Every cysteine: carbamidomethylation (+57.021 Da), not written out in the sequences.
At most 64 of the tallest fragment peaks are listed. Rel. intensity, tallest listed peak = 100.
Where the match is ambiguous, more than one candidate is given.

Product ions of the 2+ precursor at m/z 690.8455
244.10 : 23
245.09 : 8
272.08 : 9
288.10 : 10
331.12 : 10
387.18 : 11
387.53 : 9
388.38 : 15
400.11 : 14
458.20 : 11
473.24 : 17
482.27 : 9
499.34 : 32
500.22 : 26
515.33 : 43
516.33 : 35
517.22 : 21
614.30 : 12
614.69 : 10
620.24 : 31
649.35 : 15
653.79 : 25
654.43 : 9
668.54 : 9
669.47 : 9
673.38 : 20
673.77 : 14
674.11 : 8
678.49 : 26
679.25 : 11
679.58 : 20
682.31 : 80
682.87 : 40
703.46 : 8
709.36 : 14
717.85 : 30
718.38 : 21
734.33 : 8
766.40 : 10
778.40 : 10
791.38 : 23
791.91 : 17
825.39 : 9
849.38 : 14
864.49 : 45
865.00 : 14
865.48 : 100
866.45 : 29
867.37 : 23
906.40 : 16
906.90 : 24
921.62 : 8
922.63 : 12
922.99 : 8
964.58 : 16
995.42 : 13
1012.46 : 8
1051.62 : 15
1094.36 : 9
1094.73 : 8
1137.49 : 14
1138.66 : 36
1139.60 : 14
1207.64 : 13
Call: DQSSVWYGAVLR
Chance of being right: 0.99
Share of listed intensity explained: 32%
Cleavages seen: 9 of 11
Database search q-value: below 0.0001
Source protein: Gamma carbonic anhydrase (AB1Y20_008146, A0AB34IU48)
Protein positions: 88-99
Protein's organism: Prymnesium parvum
Neutral mass: 1379.676 Da
Residues whose order the peaks leave open: D1-Q2, L11-R12
Ion assignments:
b2	244.10
y2	288.10
b3	331.12
y3	387.18
b4-H2O	400.11
y4	458.20
y8++	482.27
b5-H2O	499.34
y5	515.33
b5	517.22
y6	678.49
precursor-H2O++	682.31
b6	703.46
b7-NH3	849.38
y7	864.49
b8-NH3	906.40
y10	1137.49

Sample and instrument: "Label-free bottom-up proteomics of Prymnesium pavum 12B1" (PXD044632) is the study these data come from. The analysed material came from Prymnesium parvum. Enzyme used for proteolysis: trypsin. Mass spectrometer: Orbitrap Fusion. Fragmentation method: CID. Fragment m/z values are accurate only to about 0.5.